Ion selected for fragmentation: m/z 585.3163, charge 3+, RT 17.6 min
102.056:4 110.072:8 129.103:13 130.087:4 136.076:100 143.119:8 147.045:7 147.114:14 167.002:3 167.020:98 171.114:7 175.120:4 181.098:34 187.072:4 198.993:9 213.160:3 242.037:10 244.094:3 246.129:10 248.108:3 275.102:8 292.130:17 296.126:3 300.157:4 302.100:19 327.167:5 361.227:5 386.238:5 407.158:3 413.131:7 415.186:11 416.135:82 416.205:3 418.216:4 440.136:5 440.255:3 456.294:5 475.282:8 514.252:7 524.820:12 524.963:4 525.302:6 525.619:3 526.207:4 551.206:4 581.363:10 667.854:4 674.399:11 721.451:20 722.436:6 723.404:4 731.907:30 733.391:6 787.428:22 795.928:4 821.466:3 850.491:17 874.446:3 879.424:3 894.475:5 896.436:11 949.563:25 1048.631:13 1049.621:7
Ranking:
- YQDGEIVVEHPALRK [99%]
Molecular formula: C78H124N22O24
Theoretical neutral mass: 1752.9159 Da
Mass error: +6.4 ppm
Matched intensity: 49%
Protein: DUF342 domain-containing protein (C3Y92_01780, A0A4P6HLU3)
Order not shown by the fragments: Y1-Q2, G4-E5, H10-R14
Fragment assignments: immonium E 102.056, immonium H 110.072, y1-H2O 129.103, y1-NH3 130.087, immonium Y 136.076, y1 147.114, GE internal 187.072, IV internal 213.160, QD internal 244.094, b2-NH3 275.102, b2 292.130, GEI internal 300.157, DGE internal 302.100, y6^2 361.227, b3 407.158, DGEI internal 415.186, y8^2 475.282, y9^2 524.820, y10^2 581.363, y12^2 674.399, y6 721.451, y13^2 731.907, y14-NH3^2 787.428, y7 850.491, y8 949.563, y9 1048.631

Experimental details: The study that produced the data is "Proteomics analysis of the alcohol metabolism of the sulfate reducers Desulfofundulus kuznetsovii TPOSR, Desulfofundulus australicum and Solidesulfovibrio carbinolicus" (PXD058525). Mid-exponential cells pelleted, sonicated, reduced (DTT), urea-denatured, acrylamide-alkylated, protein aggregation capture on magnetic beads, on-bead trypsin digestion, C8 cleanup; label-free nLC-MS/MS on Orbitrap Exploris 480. Conditions of this sample: material: cells; genotype: wild type; treatment: electron donor: methanol; dose: 20 mM; medium: sulfate basal medium with cobalt and vitamin B12; time: mid-exponential phase. Peptides were produced with trypsin as the protease. The instrument was Orbitrap Exploris 480, and the fragmentation method was HCD.